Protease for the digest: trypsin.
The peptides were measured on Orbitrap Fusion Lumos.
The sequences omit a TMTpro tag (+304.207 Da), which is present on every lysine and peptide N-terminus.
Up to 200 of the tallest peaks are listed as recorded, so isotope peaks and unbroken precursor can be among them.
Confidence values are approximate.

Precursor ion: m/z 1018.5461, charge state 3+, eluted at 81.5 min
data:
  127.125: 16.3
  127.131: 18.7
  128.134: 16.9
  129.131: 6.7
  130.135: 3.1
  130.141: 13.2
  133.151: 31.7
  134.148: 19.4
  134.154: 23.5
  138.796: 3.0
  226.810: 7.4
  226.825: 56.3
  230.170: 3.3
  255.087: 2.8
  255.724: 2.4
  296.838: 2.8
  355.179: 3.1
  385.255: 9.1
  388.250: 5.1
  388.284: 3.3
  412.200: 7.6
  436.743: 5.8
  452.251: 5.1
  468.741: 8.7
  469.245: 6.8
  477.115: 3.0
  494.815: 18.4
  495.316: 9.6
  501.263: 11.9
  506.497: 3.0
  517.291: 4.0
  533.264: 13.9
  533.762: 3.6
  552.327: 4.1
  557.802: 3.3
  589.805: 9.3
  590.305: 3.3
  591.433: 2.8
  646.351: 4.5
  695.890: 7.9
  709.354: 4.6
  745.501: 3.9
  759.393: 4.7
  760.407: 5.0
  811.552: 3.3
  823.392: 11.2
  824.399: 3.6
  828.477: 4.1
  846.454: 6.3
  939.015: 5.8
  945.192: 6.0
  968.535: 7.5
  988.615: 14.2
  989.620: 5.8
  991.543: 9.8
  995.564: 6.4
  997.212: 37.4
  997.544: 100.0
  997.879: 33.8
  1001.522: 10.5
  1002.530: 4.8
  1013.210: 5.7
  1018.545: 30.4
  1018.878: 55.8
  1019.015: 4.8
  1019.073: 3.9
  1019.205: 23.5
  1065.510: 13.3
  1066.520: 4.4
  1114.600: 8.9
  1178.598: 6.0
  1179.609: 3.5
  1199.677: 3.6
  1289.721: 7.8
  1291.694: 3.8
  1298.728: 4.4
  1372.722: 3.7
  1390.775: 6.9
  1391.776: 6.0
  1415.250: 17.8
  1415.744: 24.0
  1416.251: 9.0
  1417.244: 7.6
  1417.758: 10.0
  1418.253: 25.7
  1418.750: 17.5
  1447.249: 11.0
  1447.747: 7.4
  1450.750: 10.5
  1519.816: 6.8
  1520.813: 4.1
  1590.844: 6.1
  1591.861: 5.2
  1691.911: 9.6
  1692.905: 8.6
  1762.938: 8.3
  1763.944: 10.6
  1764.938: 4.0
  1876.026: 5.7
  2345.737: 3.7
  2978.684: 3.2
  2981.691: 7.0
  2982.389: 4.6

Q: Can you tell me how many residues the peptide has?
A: The peptide has 21 residues.

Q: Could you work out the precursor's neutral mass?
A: 3052.616 Da, which is the difference m/z − 1.00728 multiplied by 3.

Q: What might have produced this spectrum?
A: M(+15.99)EQNLELLATAETWDNGKPIR
Conf.: very strong, 99%
Also possible: none

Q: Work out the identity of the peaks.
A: 127.13: tag reporter, 127.13: tag reporter, 128.13: tag reporter, 129.13: tag reporter, 130.14: tag reporter, 130.14: tag reporter, 133.15: tag reporter, 134.15: tag reporter, 134.15: tag reporter, 385.26: y3, 452.25: b1, 494.82: y6^2+, 495.32: y6^2+ iso1, 517.29: b2-CH4SO, 552.33: y7^2+, 695.89: y9^2+, 709.35: b3, 759.39: b4-CH4SO, 760.41: y10^2+, 823.39: b4, 824.40: b4 iso1, 846.45: y12^2+, 988.62: y6, 989.62: y6 iso1, 997.21: prec-CH4SO^3+, 997.54: prec-CH4SO^3+ iso1, 997.88: prec-CH4SO^3+ iso2, 1001.52: b6-CH4SO, 1002.53: b6-CH4SO iso1, 1018.55: prec^3+, 1018.88: prec^3+ iso1, 1019.21: prec^3+ iso2, 1065.51: b6, 1066.52: b6 iso1, 1114.60: b7-CH4SO, 1178.60: b7, 1179.61: b7 iso1, 1289.72: y8, 1291.69: b8, 1298.73: b9-CH4SO, 1390.78: y9, 1391.78: y9 iso1, 1519.82: y10, 1520.81: y10 iso1, 1590.84: y11, 1691.91: y12, 1692.91: y12 iso1, 1762.94: y13, 1763.94: y13 iso1, 1764.94: y13 iso2, 1876.03: y14

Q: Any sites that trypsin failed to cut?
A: Missed sites: 0.

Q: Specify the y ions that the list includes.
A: y3, y6, y7, y8, y9, y10, y11, y12, y13 and y14.

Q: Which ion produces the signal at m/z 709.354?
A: The ion b3 accounts for m/z 709.354: the first 3 residues (MEQ), charge 1+.

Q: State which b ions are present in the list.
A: b1, b3, b4, b6, b7 and b8.